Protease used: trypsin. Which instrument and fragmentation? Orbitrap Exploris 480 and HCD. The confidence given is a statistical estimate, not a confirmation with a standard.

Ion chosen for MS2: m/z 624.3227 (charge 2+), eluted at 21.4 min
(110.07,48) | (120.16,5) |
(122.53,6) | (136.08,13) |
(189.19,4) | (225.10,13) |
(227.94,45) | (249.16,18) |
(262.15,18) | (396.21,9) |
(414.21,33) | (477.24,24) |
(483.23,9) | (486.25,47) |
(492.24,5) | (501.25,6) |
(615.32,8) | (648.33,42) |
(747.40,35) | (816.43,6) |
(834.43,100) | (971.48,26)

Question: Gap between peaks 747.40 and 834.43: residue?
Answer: Observed difference: 87.03. Matching residue: serine (S). Residue mass: 87.03.

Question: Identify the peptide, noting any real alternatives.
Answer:
1. YLHSVGVTESR (prob. 0.99)

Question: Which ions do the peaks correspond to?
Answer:
ion	m/z
y8	834.43
imm(H)	110.07
y9 2+	486.25
y6	648.33
y7	747.40
b3	414.21
y9	971.48
y9-H2O 2+	477.24
a2	249.16
y2	262.15
internal HS	225.10
imm(Y)	136.08
b3-H2O	396.21
b4-H2O	483.23
prec-H2O 2+	615.32
b4	501.25
y8-H2O	816.43
y4	492.24